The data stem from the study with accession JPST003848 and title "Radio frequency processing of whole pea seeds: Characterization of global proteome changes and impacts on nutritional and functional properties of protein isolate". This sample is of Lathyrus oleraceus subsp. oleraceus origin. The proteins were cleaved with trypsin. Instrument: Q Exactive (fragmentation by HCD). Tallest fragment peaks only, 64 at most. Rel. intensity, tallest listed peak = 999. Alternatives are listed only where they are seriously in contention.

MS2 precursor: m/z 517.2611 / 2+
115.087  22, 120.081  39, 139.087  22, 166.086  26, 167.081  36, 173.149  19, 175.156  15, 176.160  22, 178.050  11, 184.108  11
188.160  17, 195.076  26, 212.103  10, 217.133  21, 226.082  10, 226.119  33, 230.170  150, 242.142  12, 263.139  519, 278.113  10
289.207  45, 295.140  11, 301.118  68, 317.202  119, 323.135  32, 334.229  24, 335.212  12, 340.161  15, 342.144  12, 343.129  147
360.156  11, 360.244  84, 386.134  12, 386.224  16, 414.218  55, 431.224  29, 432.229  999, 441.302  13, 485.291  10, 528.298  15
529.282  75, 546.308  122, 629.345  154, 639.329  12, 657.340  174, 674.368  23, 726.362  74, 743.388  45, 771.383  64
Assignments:
166.086  y1 +F
263.139  y2 +P
317.202  b1 +(tmt)-S
432.229  b2 +D
529.282  b3 +P
657.340  b4 +Q
771.383  b5 +N
360.156  y3-NH3
414.218  b2-H2O
639.329  b4-H2O
289.207  a1
629.345  a4
743.388  a5
184.108  int NP-CO
212.103  int NP
226.119  int PQ
340.161  int PQN
120.081  imm F
230.170  tag ion
Rank 1: (tmt)-SDPQNPF
Match confidence: 0.99
Alternative assignments: -
Theoretical neutral mass: 1032.5079 Da | Error: -0.3 ppm | Intensity explained: 73% | Backbone bonds with an ion: 6 of 6 | Neutral mass: 1032.508 Da | Cleavage: one end was not made by the enzyme | Residues the ladder does not order: none